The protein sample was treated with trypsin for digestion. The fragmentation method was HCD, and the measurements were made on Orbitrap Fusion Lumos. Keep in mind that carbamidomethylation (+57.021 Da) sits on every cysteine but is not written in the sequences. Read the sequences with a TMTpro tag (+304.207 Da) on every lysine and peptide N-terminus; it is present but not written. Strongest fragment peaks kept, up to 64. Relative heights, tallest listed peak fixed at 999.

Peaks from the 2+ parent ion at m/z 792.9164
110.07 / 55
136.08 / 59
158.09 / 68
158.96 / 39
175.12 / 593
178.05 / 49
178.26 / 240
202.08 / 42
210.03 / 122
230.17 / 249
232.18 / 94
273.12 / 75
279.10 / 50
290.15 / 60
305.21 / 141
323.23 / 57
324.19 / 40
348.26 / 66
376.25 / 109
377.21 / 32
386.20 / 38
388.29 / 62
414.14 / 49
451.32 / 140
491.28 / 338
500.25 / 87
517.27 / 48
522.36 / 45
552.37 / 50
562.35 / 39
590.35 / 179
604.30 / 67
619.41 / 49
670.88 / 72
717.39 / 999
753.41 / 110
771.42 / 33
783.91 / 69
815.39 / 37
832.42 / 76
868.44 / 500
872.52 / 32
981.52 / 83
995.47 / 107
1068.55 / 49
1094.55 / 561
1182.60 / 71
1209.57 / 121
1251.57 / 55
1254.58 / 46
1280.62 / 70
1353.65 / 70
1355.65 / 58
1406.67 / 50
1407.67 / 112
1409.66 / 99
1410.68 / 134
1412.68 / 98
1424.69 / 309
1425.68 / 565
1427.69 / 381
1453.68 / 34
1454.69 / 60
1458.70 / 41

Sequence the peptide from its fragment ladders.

With a charge of 2+, the precursor at m/z 792.9164 amounts to 1583.818 Da as a neutral molecule.

y ladder, read from the C-terminal end, beginning with water plus a proton (19.018):
y1 175.12: +156.10 = R
y2 290.15: +115.03 = D
y4 517.27: +227.12 = maybe A + R, or L/I + N, or Q + V; order not shown
y5 604.30: +87.03 = S
y6 717.39: +113.09 = L/I
y7 832.42: +115.03 = D
y9 1094.55: +262.13 = maybe V + Y; order not shown
y10 1209.57: +115.02 = D
Spacing between the final y ion and MH+: 375.26 = A with the terminal +304.21

b-ion series, N-terminus onward, starting at 1.007 (a proton):
b1 376.25: +375.24 = A with the terminal +304.21
b2 491.28: +115.03 = D
b3 590.35: +99.07 = V
b4 753.41: +163.06 = Y
b5 868.44: +115.03 = D
b6 981.52: +113.08 = L/I
b7 1068.55: +87.03 = S
b8 1182.60: +114.05 = N
The whole peptide (MH+ - H2O) lies 384.21 above the last b ion, matching a gap, left open

b 1182.60 plus y 290.15 differs from the neutral mass plus two protons by 113.08 = L/I

With a calculated mass of 1583.812 Da, ADVYDISNIDR is the matched peptide. The mass differences alone cannot distinguish L from I.

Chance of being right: 0.99
What each peak is:
717.39 y6
175.12 y1
1094.55 y9
868.44 b5
491.28 b2
590.35 b3
305.21 cleaved tag
1209.57 y10
753.41 b4
376.25 b1
500.25 y4-NH3
981.52 b6
832.42 y7
273.12 y2-NH3
1182.60 b8
783.91 parent-H2O++
158.09 y1-NH3
604.30 y5
348.26 a1
290.15 y2
136.08 immonium Y
279.10 int YD
1068.55 b7
517.27 y4
202.08 int SN
562.35 a3
386.20 y3-NH3
815.39 y7-NH3